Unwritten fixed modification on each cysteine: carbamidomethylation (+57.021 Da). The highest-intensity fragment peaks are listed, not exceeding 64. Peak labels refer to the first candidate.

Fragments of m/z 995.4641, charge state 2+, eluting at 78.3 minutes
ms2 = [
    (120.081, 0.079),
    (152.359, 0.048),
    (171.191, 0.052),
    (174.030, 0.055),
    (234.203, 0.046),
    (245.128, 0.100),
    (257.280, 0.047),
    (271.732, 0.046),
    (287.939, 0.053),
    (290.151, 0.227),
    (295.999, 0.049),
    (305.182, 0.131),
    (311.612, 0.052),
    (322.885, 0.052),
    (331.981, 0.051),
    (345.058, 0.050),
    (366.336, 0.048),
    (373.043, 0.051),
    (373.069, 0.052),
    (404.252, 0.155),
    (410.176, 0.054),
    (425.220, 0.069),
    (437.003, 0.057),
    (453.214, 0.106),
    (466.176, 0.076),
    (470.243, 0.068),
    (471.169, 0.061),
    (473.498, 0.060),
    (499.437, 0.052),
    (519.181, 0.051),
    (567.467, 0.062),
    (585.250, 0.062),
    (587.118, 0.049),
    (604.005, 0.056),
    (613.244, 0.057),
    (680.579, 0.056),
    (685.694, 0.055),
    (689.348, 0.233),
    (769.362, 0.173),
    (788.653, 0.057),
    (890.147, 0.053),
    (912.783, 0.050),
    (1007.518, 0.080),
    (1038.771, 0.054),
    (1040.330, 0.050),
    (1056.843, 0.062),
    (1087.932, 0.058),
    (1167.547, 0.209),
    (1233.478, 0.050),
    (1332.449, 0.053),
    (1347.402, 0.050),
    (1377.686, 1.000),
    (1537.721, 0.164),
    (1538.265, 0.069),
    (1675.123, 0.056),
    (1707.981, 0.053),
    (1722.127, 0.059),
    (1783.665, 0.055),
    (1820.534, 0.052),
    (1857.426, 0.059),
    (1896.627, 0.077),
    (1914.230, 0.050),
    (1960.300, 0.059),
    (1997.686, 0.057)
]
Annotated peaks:
* 305.182 = y3
* 404.252 = y4
* 1007.518 = y9
* 1167.547 = y10
* 1377.686 = y12
* 689.348 = y12^2
* 1537.721 = y13
* 769.362 = y13^2
* 290.151 = b3
* 453.214 = b4
* 613.244 = b5
* 425.220 = a4
* 585.250 = a5
* 471.169 = internal FYC
* 120.081 = Imm-F
Proposed sequence: AAFYCPICNNEFVVSAK
Confidence: 90%
Modifications: only the fixed ones
Elemental formula: C89H132N22O26S2
Mass error: +0.6 ppm
Bonds covered: 7 of 16
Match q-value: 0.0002
Source protein: Uncharacterized protein (cbdbA982, A0A916KML8)
Protein's organism: Dehalococcoides mccartyi

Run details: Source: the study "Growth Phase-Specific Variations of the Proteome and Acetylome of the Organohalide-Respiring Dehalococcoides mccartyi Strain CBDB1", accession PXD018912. The sample comes from Dehalococcoides mccartyi CBDB1. Sample conditions: strain: CBDB1; material: cells; medium: carbonate-buffered synthetic medium with acetate, hydrogen and 1,2,3-trichlorobenzene. Digestion of the proteins employed trypsin.